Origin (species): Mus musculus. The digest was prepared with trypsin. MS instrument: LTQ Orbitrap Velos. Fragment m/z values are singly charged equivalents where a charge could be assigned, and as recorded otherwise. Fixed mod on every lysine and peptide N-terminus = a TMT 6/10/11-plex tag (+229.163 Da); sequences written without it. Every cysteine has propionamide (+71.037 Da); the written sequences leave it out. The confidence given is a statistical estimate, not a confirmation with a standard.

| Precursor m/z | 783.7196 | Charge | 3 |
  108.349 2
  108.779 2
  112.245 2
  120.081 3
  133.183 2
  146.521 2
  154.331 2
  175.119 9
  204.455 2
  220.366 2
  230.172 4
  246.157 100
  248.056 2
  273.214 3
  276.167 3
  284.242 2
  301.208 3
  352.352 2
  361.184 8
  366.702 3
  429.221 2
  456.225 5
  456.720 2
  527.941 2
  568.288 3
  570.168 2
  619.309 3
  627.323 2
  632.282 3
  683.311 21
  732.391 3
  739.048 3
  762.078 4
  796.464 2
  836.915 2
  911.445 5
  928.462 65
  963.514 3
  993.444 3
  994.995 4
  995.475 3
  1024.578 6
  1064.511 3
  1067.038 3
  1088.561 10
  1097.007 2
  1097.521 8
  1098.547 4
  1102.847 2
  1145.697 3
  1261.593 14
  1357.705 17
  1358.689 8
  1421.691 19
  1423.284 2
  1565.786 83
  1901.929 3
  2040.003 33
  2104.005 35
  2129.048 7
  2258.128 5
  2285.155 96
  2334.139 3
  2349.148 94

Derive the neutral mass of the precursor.
Neutral mass = 3 × (m/z − 1.00728) = 2348.137 Da.

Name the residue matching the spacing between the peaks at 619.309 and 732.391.
It works out to 113.082, which fits leucine or isoleucine (L/I) (residue mass 113.084).

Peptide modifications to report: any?
Yes, oxidation on M2.

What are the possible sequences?
AM(+15.99)GNLQIDFADPQRADDAR - 99%

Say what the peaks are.
175.119 (y1), 246.157 (y2), 361.184 (y3), 928.462 (y8), 1261.593 (y11), 1901.929 (y17), 301.208 (b1), 619.309 (b4), 732.391 (b5), 1088.561 (b8), 1421.691 (b11), 994.995 (b16++), 2104.005 (b17), 456.225 (y8-NH3++), 1357.705 (b11-CH4SO), 2040.003 (b17-CH4SO), 273.214 (a1), 2349.148 (parent), 568.288 (internal PQRAD), 683.311 (internal PQRADD), 120.081 (imm(F)), 230.172 (whole tag)

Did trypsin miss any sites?
The enzyme failed to cut after R14, giving a count of 1.